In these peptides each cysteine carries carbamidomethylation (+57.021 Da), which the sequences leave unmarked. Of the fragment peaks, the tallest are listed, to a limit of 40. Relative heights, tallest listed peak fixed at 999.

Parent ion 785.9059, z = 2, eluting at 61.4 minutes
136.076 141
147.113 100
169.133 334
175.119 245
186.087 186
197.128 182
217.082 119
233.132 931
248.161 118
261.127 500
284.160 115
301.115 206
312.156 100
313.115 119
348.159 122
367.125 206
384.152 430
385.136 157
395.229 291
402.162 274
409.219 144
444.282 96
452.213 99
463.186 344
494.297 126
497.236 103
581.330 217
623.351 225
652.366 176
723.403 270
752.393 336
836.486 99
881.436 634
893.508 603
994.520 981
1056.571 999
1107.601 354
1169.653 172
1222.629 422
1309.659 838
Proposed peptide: ANN(deam)TIYGLAASVFTK
Reliability: 70%
Other contenders: AN(deam)NTIYGLAASVFTK (confidence 20%)
The peaks do not settle the modification site.
What each peak is, taking the likeliest candidate: 1056.571 y10, 893.508 y9, 384.152 b4-H2O, 395.229 y3, 402.162 b4, 723.403 y7, 581.330 y5, 301.115 b3, 186.087 b2, 652.366 y6, 1169.653 y11, 385.136 b4-NH3, 136.076 imm. Y, 494.297 y4, 248.161 y2, 497.236 b5-H2O, 147.113 y1, 836.486 y8

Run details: The protease here was trypsin. Instrument for these spectra: Orbitrap Fusion Lumos.